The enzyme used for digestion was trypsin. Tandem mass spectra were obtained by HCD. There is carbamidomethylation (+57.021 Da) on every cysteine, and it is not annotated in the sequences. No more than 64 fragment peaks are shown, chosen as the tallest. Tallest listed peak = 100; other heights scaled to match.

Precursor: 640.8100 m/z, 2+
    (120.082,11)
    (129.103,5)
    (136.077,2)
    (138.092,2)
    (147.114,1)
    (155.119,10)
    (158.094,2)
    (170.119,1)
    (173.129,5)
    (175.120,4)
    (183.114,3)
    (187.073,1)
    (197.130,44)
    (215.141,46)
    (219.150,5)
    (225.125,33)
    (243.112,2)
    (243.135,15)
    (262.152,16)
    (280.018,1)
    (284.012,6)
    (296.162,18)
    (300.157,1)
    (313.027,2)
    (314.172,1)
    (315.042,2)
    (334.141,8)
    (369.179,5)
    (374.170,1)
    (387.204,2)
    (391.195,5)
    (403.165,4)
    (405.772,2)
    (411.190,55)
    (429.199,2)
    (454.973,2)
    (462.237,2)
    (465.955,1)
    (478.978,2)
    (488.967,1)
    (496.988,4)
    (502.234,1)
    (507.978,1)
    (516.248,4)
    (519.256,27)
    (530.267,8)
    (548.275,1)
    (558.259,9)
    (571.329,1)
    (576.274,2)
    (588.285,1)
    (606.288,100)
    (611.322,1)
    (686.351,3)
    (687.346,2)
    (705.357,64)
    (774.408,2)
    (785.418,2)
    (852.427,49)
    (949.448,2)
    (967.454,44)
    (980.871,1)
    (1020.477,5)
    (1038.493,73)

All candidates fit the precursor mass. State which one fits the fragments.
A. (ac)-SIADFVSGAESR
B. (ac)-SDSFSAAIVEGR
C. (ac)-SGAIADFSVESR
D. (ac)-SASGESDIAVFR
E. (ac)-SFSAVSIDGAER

A, sequence (ac)-SIADFVSGAESR. In terms of matched b and y ions, the counts are 14 for A, 1 for B, 4 for C, 1 for D and 1 for E.

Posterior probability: 0.90
Peaks accounted for: 120.082: immonium F, 158.094: y1-NH3, 175.120: y1, 187.073: int. AD, 215.141: a2, 225.125: b2-H2O, 243.135: b2, 262.152: y2, 296.162: b3-H2O, 300.157: int. IAD, 314.172: b3, 334.141: int. ADF, 374.170: y3-NH3, 391.195: y3, 411.190: b4-H2O, 429.199: b4, 462.237: y4, 502.234: y5-NH3, 519.256: y5, 548.275: a5, 558.259: b5-H2O, 576.274: b5, 606.288: y6, 687.346: y7-H2O, 705.357: y7, 852.427: y8, 949.448: y9-H2O, 967.454: y9, 1020.477: y10-H2O, 1038.493: y10